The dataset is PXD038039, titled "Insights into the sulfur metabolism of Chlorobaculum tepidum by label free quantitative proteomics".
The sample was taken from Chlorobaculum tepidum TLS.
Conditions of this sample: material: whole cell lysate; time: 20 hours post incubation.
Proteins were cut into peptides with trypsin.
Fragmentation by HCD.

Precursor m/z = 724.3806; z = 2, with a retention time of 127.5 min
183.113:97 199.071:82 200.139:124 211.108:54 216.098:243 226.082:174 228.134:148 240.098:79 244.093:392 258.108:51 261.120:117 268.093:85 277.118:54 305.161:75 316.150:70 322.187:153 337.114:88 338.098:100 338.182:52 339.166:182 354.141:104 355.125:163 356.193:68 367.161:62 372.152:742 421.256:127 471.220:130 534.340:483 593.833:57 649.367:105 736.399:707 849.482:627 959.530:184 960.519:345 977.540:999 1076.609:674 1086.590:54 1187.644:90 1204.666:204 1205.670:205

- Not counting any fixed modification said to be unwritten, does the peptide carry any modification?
  No.

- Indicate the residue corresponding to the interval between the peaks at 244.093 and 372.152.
  It works out to 128.059, which fits glutamine (Q) (residue mass 128.059).

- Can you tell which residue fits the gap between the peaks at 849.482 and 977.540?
  Observed difference: 128.058. Matching residue: glutamine (Q). Residue mass: 128.059.

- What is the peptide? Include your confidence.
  {"NEQVQISDIVFR": "very strong, 99%"}

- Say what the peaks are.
  200.139 is internal QV-CO, 216.098 is a2, 226.082 is b2-H2O, 228.134 is internal QV, 240.098 is internal EQ-H2O, 244.093 is b2, 258.108 is internal EQ, 305.161 is y2-NH3, 316.150 is internal ISD, 322.187 is y2, 354.141 is b3-H2O, 355.125 is b3-NH3, 356.193 is internal QVQ, 372.152 is b3, 421.256 is y3, 471.220 is b4, 534.340 is y4, 593.833 is y10-H2O++, 649.367 is y5, 736.399 is y6, 849.482 is y7, 959.530 is y8-H2O, 960.519 is y8-NH3, 977.540 is y8, 1076.609 is y9, 1187.644 is y10-NH3, 1204.666 is y10, 1205.670 is y10 13C

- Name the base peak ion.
  The peak at m/z 977.540 is assigned to y8, which represents the last 8 residues (QISDIVFR), charge 1+.

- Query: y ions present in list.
  y2, y3, y4, y5, y6, y7, y8, y9 and y10.

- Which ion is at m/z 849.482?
  The peak at m/z 849.482 comes from y7, that is, the last 7 residues (ISDIVFR), charge 1+.

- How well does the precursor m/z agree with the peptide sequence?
  By calculation the m/z is 724.3806, which means an error of 0.0 ppm.